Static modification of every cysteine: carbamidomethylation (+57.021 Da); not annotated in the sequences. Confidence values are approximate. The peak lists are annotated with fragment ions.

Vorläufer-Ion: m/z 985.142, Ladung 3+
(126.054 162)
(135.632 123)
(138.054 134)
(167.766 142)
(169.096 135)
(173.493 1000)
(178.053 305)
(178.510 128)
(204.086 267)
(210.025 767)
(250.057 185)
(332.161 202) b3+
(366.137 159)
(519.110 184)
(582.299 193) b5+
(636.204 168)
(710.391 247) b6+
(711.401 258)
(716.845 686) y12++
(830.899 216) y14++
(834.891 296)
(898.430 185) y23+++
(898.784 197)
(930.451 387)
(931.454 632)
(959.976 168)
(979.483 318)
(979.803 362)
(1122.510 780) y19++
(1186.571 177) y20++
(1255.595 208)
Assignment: YPALHKPENQDIDWGALEGETREER (uncertain)

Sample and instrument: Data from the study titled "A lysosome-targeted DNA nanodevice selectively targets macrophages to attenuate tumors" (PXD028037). The sample was taken from Mus musculus. Digested with trypsin. The spectra come from Orbitrap Fusion Lumos, and fragmentation was by HCD.